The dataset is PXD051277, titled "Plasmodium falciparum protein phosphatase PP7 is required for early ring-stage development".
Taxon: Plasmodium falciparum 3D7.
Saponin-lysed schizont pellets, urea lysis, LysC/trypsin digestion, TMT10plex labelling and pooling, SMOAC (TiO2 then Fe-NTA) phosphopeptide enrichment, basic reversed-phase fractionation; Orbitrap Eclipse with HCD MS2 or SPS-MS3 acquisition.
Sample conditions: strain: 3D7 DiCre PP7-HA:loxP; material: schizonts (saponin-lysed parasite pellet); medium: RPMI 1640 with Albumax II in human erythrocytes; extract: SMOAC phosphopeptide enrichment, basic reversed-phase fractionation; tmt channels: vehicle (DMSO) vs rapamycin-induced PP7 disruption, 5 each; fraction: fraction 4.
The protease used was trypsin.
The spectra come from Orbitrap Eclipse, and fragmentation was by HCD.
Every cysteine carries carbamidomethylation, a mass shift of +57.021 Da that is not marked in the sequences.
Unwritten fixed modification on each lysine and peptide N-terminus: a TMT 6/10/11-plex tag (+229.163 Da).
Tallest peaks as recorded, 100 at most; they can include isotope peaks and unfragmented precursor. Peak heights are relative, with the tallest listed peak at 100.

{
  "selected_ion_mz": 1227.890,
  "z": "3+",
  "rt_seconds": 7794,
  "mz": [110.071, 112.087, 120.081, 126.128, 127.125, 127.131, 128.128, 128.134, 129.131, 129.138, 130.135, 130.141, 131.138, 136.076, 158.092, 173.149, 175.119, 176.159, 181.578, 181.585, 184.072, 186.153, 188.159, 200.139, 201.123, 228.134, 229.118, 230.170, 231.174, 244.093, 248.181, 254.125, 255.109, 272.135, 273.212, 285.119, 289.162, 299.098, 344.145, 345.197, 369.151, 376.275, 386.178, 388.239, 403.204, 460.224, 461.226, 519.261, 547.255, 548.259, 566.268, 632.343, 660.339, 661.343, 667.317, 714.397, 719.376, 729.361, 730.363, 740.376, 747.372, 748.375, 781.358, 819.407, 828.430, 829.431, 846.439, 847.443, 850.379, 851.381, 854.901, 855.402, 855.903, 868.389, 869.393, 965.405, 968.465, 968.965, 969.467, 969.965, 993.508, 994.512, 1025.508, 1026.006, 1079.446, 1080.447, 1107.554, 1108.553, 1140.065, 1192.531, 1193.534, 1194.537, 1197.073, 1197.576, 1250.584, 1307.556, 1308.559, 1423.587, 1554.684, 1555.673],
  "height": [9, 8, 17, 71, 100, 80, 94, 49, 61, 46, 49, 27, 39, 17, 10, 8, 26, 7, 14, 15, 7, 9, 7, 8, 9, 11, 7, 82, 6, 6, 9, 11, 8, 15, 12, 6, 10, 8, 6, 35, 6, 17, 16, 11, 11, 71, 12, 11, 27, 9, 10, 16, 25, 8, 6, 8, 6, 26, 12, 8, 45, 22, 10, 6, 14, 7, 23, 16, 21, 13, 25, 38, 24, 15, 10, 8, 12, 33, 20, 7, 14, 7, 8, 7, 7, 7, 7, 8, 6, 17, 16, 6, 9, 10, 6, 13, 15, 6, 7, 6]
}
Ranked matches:
1. DDSLSVFNRNESDLNLLDDINDS[Phospho]NTYNNR (confidence 99%)
Molecular formula: C146[13C]4H235N43[15N]O62P
Calculated monoisotopic mass: 3680.6431 Da
Share of listed intensity explained: 82%
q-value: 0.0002
Taxon: Plasmodium falciparum
Measured neutral mass: 3680.648 Da
Order taken from the database: R9-D13, L14-N15, L16-S23
Matched peaks: 127.125 = reporter, 128.128 = reporter, 230.170 = tag ion, 127.131 = reporter, 460.224 = b2, 126.128 = reporter, 129.131 = reporter, 128.134 = reporter, 130.135 = reporter, 129.138 = reporter, 747.372 = b5, 131.138 = reporter, 855.402 = b13^2+i, 345.197 = b1, 130.141 = reporter, 547.255 = b3, 175.119 = y1, 729.361 = b5-H2O, 854.901 = b13^2, 660.339 = b4, 855.903 = b13^2+2i, 846.439 = b6, 748.375 = b5+i, 850.379 = y7-H3PO4, 136.076 = imm. Y, 120.081 = imm. F, 1192.531 = y10-H3PO4, 386.178 = y3-NH3, 1193.534 = y10-H3PO4+i, 847.443 = b6+i, 632.343 = a4, 272.135 = y2-NH3, 1308.559 = y11-H3PO4+i, 828.430 = b6-H2O, 993.508 = b7, 851.381 = y7-H3PO4+i, 1307.556 = y11-H3PO4, 730.363 = b5-H2O+i, 968.465 = b15^2, 461.226 = b2+i, 403.204 = y3, 228.134 = internal LN, 519.261 = a3, 158.092 = y1-NH3, 781.358 = y6, 566.268 = y4, 289.162 = y2, 548.259 = y4-H2O, 201.123 = internal SL, 112.087 = imm. R-NH3, 1108.553 = b8+i, 661.343 = b4+i, 965.405 = y8-H3PO4, 200.139 = internal LN-CO, 829.431 = b6-H2O+i, 1079.446 = y9-H3PO4, 1107.554 = b8, 994.512 = b7+i, 229.118 = internal DL, 1080.447 = y9-H3PO4+i, 1194.537 = y10-H3PO4+2i, 231.174 = tag ion+i, 667.317 = y5, 719.376 = a5, 344.145 = internal LDD, 244.093 = internal NE